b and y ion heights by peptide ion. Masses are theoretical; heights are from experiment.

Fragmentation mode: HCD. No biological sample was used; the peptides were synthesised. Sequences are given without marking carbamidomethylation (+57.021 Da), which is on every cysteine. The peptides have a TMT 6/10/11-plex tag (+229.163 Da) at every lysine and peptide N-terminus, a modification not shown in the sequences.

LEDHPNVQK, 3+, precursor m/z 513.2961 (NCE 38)
252.671 2 y2++
343.254 5 b1
362.695 17 b4++
376.276 42 y1
407.753 25 y5++
411.221 3 b5++
468.243 18 b6++
472.297 11 b2
476.282 2 y6++
504.334 48 y2
517.777 4 b7++
587.324 100 b3
603.403 33 y3
717.446 26 y4
724.383 50 b4
814.498 13 y5

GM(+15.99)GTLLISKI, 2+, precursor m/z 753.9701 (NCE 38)
287.192 31 b1
434.227 12 b2
489.360 42 y2
491.249 4 b3
576.392 100 y3
592.296 15 b4
688.423 15 b9++
689.476 58 y4
705.380 19 b5
802.560 38 y5
818.464 19 b6
915.644 38 y6
931.548 12 b7
1016.692 8 y7
1018.580 4 b8
1073.713 31 y8

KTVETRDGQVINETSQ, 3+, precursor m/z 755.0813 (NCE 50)
147.076 100 y1
234.108 44 y2
294.218 8 b1++
344.742 12 b2++
394.276 12 b3++
458.797 22 b4++
509.321 7 b5++
587.428 10 b1
644.885 7 b7++
673.396 18 b8++
688.476 6 b2
737.425 12 b9++
786.959 3 b10++
787.544 3 b3
900.523 1 b12++
916.587 6 b4
1017.634 3 b5
1345.784 1 b8

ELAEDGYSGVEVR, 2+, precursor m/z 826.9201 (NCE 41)
175.119 84 y1
274.187 83 y2
359.213 100 b1
403.230 6 y3
472.297 46 b2
502.298 4 y4
543.334 36 b3
559.320 10 y5
646.352 8 y6
672.377 22 b4
787.404 41 b5
809.415 4 y7
844.425 42 b6
866.437 81 y8
981.464 10 y9
1007.488 10 b7
1094.520 7 b8
1110.506 4 y10
1151.542 14 b9
1181.543 8 y11
1250.610 2 b10
1294.627 8 y12
1379.653 1 b11

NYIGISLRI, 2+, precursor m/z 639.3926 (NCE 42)
132.102 7 y1
288.203 17 y2
344.213 57 b1
386.258 6 y7++
401.287 5 y3
488.319 9 y4
507.276 64 b2
573.845 14 b8++
601.403 5 y5
620.361 40 b3
658.425 37 y6
677.382 100 b4
771.509 13 y7
790.466 37 b5
877.498 39 b6
934.572 15 y8

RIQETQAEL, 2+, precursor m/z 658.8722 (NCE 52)
132.102 77 y1
378.732 61 b4++
386.271 81 b1
429.256 37 b5++
493.285 29 b6++
499.355 100 b2
627.414 23 b3
756.457 47 b4
857.504 34 b5
985.563 10 b6

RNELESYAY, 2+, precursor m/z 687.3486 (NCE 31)
182.081 26 y1
253.118 20 y2
371.724 5 b4++
386.271 4 b1
416.182 2 y3
436.245 36 b5++
479.761 67 b6++
500.314 2 b2
561.293 95 b7++
596.812 100 b8++
629.357 9 b3
742.441 6 b4
871.484 21 b5
958.516 37 b6
1121.579 29 b7
1192.616 16 b8

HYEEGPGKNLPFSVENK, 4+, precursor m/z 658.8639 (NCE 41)
265.650 6 b2++
330.171 24 b3++
367.229 74 b1
376.276 100 y1
394.692 15 b4++
423.203 21 b5++
452.915 7 b8+++
471.730 5 b6++
490.319 74 y2
490.930 10 b9+++
528.624 9 b10+++
530.292 25 b2
619.361 66 y3
678.869 15 b8++
718.430 15 y4
735.891 54 b9++
788.378 19 b4
792.433 21 b10++
805.462 19 y5
840.959 3 b11++
845.399 18 b5
952.530 8 y6
1049.583 7 y7

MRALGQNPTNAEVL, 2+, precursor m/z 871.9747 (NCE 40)
132.102 7 y1
231.170 27 y2
361.211 10 b1
500.782 95 b7++
517.312 24 b2
549.308 53 b8++
599.832 58 b9++
656.853 100 b10++
692.372 39 b11++
701.433 11 b4
743.393 16 y7
758.454 24 b5
886.513 38 b6
1000.556 85 b7

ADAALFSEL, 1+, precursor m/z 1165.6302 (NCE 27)
301.207 10 b1
348.177 1 y3
416.234 43 b2
487.271 24 b3
495.245 1 y4
558.308 62 b4
671.393 100 b5
818.461 89 b6
905.493 35 b7
1034.536 55 b8

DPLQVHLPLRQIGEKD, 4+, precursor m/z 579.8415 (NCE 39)
345.197 21 b1
442.250 15 b2
460.264 13 b6++
491.303 5 y2
512.302 3 y11+++
516.806 3 b7++
537.809 2 y7++
555.334 24 b3
594.351 2 y8++
620.345 1 y3
642.877 100 y9++
677.367 9 y4
683.393 40 b4
699.419 35 y10++
699.925 25 b10++
767.949 22 y11++
782.461 30 b5
790.451 3 y5
817.483 7 y12++
881.512 2 y13++
918.509 2 y6
919.520 2 b6
1284.747 2 y9

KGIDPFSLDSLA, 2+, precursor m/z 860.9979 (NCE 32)
203.139 6 y2
558.845 19 b6++
587.428 6 b1
602.361 26 b7++
644.450 2 b2
658.903 15 b8++
716.416 100 b9++
757.534 4 b3
759.932 59 b10++
816.474 11 b11++
849.435 6 y8
872.561 35 b4
1116.682 4 b6

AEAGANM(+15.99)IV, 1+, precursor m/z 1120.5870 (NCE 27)
301.207 16 b1
378.206 2 y3
430.250 54 b2
492.249 3 y4
501.287 58 b3
558.308 28 b4
629.346 74 b5
691.344 8 y7
743.389 69 b6
820.387 11 y8
890.424 73 b7
1003.508 100 b8